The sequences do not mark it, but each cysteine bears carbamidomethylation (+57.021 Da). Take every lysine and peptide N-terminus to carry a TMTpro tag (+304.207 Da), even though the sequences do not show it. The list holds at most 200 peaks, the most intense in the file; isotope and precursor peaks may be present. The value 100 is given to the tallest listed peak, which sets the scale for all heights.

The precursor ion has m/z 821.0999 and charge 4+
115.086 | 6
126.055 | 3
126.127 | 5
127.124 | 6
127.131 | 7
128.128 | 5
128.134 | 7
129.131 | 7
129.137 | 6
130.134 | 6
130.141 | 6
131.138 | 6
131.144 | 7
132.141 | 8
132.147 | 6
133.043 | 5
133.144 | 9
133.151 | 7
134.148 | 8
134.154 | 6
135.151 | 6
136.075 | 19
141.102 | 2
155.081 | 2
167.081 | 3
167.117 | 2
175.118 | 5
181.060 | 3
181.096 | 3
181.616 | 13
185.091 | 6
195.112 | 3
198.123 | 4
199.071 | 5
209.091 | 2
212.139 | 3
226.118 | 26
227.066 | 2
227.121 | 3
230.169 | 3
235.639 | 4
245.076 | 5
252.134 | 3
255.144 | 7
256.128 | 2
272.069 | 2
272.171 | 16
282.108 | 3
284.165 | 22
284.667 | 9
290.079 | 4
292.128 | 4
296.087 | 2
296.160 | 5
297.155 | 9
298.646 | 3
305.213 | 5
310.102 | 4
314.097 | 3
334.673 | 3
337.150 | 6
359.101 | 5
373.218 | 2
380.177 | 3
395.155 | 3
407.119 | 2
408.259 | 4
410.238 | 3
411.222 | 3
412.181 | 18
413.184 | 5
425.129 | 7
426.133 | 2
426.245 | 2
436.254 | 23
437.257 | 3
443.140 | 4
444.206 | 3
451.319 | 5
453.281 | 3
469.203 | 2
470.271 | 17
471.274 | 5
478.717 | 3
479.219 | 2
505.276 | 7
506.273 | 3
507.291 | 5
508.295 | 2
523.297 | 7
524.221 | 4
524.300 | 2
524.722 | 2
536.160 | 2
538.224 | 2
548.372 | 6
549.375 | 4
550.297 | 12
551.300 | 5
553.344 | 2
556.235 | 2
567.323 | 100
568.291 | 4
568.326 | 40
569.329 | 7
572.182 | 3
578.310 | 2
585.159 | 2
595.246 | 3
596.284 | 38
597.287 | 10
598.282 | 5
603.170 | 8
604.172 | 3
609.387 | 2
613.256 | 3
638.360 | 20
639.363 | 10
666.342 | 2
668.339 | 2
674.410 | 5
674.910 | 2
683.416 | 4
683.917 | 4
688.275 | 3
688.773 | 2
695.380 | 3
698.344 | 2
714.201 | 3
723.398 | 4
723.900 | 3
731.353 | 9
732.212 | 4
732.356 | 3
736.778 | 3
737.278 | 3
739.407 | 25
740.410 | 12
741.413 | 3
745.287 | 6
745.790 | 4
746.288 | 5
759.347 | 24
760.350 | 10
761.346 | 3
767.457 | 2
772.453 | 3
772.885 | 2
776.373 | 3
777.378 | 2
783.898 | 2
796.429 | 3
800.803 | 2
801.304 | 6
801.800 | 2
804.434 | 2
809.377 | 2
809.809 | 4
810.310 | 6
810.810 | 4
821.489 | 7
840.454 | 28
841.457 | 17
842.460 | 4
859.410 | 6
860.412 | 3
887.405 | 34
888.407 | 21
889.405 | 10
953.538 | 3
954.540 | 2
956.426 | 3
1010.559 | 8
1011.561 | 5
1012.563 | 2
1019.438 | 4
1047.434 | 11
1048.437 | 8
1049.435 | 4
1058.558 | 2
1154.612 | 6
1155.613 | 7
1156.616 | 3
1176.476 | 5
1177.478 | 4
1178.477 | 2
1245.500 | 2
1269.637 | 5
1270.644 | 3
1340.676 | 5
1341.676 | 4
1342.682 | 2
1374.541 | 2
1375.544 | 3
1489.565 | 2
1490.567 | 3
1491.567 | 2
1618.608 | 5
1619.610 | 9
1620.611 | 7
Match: MCYQCES[Phospho]EDEPQADGSGLTTAPPTPR, firm, 99%
Modified residues: phosphorylation on S7 | Chemical formula: C125[13C]7H207N34[15N]2O53PS3 | Error: +0.6 ppm | Backbone bonds with an ion: 19 of 25 | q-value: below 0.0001 | Protein: Vezatin (VEZT, Q9HBM0) | Residues: 690-715 | Measured neutral mass: 3280.370 Da
Peak identities: {"126.127": "reporter", "127.124": "reporter", "127.131": "reporter", "128.128": "reporter", "128.134": "reporter", "129.131": "reporter", "129.137": "reporter", "130.134": "reporter", "130.141": "reporter", "131.138": "reporter", "131.144": "reporter", "132.141": "reporter", "132.147": "reporter", "133.043": "immonium C(cam)", "133.144": "reporter", "133.151": "reporter", "134.148": "reporter", "134.154": "reporter", "135.151": "reporter", "136.075": "immonium Y", "167.117": "internal-PP-28", "175.118": "y_1", "195.112": "internal-PP", "198.123": "internal-PQ-28", "226.118": "internal-PQ", "227.066": "internal-ED-18", "227.121": "internal-PQ M+1", "235.639": "y_4^2+", "245.076": "internal-ED", "255.144": "y_2-17", "272.069": "internal-CE-18", "272.171": "y_2", "284.165": "y_5^2+", "284.667": "y_5^2+ M+1", "290.079": "internal-CE", "292.128": "internal-YQ", "296.160": "internal-PPT", "297.155": "internal-PQA", "305.213": "cleaved tag", "373.218": "y_3", "408.259": "a_1", "412.181": "internal-PQAD", "413.184": "internal-PQAD M+1", "436.254": "b_1", "437.257": "b_1 M+1", "469.203": "internal-PQADG", "470.271": "y_4", "471.274": "y_4 M+1", "550.297": "y_5-17", "551.300": "y_5-17 M+1", "556.235": "internal-PQADGS", "567.323": "y_5", "568.291": "a_2", "568.326": "y_5 M+1", "569.329": "y_5 M+2", "596.284": "b_2", "597.287": "b_2 M+1", "638.360": "y_6", "639.363": "y_6 M+1", "731.353": "a_3", "732.356": "a_3 M+1", "739.407": "y_7", "740.410": "y_7 M+1", "741.413": "y_7 M+2", "759.347": "b_3", "760.350": "b_3 M+1", "840.454": "y_8", "841.457": "y_8 M+1", "842.460": "y_8 M+2", "859.410": "a_4", "860.412": "a_4 M+1", "887.405": "b_4", "888.407": "b_4 M+1", "889.405": "b_4 M+2", "953.538": "y_9", "954.540": "y_9 M+1", "1010.559": "y_10", "1011.561": "y_10 M+1", "1012.563": "y_10 M+2", "1019.438": "a_5", "1047.434": "b_5", "1048.437": "b_5 M+1", "1049.435": "b_5 M+2", "1154.612": "y_12", "1155.613": "y_12 M+1", "1156.616": "y_12 M+2", "1176.476": "b_6", "1177.478": "b_6 M+1", "1178.477": "b_6 M+2", "1245.500": "b_7-98", "1269.637": "y_13", "1270.644": "y_13 M+1", "1340.676": "y_14", "1341.676": "y_14 M+1", "1342.682": "y_14 M+2", "1374.541": "b_8-98", "1375.544": "b_8-98 M+1", "1489.565": "b_9-98", "1490.567": "b_9-98 M+1", "1491.567": "b_9-98 M+2", "1618.608": "b_10-98", "1619.610": "b_10-98 M+1", "1620.611": "b_10-98 M+2"}

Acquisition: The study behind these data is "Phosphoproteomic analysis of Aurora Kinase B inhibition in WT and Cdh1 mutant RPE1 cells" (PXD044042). The sample comes from Homo sapiens. Urea lysis, reduction/alkylation, LysC/trypsin digestion, TMT16 labelling, pooling, Fe-NTA phosphopeptide enrichment, StageTip desalting; hrMS2 on Orbitrap Eclipse (flow-through fractionated by basic reverse phase for RTS-SPS-MS3). Sample details: strain: RPE1; material: cells; tmt mix: wild type and Cdh1 mutant, barasertib and untreated. The protease used was trypsin. Acquisition details: instrument Orbitrap Eclipse, fragmentation HCD.